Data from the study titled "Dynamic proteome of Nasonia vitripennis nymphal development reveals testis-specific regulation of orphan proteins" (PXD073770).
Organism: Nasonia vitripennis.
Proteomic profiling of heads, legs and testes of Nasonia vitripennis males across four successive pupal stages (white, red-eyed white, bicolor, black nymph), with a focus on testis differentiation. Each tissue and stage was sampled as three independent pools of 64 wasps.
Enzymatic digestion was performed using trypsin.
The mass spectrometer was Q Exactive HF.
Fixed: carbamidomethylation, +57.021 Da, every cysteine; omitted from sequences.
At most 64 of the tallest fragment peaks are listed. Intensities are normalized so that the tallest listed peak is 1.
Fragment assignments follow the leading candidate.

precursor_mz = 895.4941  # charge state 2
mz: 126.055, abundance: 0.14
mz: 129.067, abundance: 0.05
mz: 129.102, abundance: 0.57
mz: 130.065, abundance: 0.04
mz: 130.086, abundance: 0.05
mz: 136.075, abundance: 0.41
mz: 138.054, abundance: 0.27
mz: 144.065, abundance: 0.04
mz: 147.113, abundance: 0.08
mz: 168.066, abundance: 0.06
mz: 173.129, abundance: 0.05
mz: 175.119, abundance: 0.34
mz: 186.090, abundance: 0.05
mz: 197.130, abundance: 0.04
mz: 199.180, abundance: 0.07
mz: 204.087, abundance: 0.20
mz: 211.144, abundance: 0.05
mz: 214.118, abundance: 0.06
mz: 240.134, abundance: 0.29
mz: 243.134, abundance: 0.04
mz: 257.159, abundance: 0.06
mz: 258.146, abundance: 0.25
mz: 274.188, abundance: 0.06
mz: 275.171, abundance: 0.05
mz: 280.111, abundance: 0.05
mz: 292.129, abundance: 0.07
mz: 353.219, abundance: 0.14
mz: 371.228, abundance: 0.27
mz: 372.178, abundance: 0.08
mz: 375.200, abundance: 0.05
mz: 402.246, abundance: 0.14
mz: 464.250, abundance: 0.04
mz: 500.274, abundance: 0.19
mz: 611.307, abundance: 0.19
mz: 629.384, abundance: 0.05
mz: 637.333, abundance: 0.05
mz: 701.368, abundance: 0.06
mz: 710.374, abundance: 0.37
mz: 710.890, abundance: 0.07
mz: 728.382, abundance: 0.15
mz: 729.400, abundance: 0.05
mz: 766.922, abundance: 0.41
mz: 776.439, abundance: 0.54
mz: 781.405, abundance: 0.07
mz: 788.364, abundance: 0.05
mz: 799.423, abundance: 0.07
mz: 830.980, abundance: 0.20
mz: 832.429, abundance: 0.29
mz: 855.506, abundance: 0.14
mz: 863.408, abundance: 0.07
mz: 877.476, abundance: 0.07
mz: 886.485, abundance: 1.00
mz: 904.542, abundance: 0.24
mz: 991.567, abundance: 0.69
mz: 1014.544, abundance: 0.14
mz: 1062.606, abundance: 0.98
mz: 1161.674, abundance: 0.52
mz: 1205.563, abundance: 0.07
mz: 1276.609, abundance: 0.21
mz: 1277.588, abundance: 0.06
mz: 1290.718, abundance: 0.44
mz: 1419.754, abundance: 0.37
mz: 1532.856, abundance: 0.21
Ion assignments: 175.119 (y1) | 274.188 (y2) | 402.246 (y3) | 629.384 (y5) | 776.439 (y6) | 904.542 (y7) | 991.567 (y8) | 1062.606 (y9) | 1161.674 (y10) | 1290.718 (y11) | 1419.754 (y12) | 710.374 (y12++) | 1532.856 (y13) | 766.922 (y13++) | 830.980 (y14++) | 258.146 (b2) | 371.228 (b3) | 500.274 (b4) | 728.382 (b6) | 799.423 (b7) | 1014.544 (b9) | 257.159 (y2-NH3) | 701.368 (y12-H2O++) | 240.134 (b2-H2O) | 353.219 (b3-H2O) | 611.307 (b5-H2O) | 781.405 (b7-H2O) | 886.485 (precursor-H2O++) | 243.134 (int LE) | 372.178 (int LEE) | 375.200 (int FNL)
Matches:
1. EKLEEVASKFNLQVR	99%
PTMs: none